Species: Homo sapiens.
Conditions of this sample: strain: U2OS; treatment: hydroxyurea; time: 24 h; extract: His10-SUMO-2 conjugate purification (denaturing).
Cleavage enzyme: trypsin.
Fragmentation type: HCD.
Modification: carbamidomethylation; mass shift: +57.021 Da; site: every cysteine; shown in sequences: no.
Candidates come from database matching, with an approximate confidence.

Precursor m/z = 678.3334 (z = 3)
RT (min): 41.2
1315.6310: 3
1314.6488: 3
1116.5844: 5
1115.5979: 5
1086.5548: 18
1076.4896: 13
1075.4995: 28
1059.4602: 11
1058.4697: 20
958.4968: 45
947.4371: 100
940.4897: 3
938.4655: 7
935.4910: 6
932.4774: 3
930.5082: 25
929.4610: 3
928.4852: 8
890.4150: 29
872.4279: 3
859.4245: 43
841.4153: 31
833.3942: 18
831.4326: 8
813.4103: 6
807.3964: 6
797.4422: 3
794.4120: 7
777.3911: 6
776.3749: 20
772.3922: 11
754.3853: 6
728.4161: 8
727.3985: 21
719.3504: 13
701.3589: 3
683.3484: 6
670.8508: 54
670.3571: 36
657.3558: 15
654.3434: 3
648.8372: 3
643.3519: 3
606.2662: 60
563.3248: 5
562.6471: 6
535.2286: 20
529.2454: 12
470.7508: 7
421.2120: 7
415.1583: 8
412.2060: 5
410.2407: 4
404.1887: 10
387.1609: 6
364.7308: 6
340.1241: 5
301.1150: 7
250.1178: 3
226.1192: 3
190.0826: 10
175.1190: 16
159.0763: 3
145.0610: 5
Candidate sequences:
- SAGGRLETSVQGGGGLAMNDR (almost certain)
Mods: none
Intensity explained: 61%
Protein's organism: Homo sapiens
Precursor neutral mass: 2031.978 Da
Residues whose order the peaks leave open: S1-A2, G3-T8
Labelled peaks: b2 159.0763 | y1 175.1190 | y3-NH3 387.1609 | y3 404.1887 | b9-H2O++ 421.2120 | b10-H2O++ 470.7508 | y11-H2O++ 529.2454 | y4 535.2286 | y5 606.2662 | y6 719.3504 | b8-H2O 754.3853 | b8 772.3922 | y7 776.3749 | a9 831.4326 | y8 833.3942 | b9-H2O 841.4153 | b9 859.4245 | b19++ 872.4279 | y9 890.4150 | b10-H2O 940.4897 | y10 947.4371 | b10 958.4968 | y11-NH3 1058.4697 | y11 1075.4995 | b11 1086.5548 | b15 1314.6488